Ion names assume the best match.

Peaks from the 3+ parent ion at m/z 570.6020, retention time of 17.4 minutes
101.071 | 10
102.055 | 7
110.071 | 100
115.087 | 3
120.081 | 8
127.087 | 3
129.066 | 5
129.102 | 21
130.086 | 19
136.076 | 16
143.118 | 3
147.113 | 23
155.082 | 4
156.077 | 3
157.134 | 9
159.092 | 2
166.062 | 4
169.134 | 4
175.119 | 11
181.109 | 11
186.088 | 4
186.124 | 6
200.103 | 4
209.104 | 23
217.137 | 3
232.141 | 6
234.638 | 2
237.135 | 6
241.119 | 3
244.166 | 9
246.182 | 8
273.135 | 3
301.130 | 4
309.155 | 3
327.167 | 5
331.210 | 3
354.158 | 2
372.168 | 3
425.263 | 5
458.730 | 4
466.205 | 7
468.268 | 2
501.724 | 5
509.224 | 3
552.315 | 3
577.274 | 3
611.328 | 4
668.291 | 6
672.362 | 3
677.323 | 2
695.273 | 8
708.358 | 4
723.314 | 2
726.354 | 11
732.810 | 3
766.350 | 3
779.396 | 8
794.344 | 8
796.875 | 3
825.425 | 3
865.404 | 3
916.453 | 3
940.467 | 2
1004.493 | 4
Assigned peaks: 147.113 y1 | 246.182 y2 | 708.358 y6 | 779.396 y7 | 916.453 y8 | 458.730 y8(2+) | 209.104 b2 | 695.273 b7 | 794.344 b8 | 466.205 b9(2+) | 501.724 b10(2+) | 668.291 b13(2+) | 732.810 b14(2+) | 129.102 y1-H2O | 130.086 y1-NH3 | 181.109 a2 | 766.350 a8 | 237.135 internal-VH | 102.055 imm E | 110.071 imm H | 120.081 imm F
Interpretation: HAAENGDVHAFADEVK
Reliability: 99%
Also possible: none
PTMs: none
Chemical formula: C73H108N22O26
Monoisotopic mass: 1708.7805 Da
Precursor mass error: +2.1 ppm
Intensity explained: 60%
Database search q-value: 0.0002
Precursor neutral mass: 1708.784 Da

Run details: The digestion used trypsin. How were the ions fragmented? By HCD.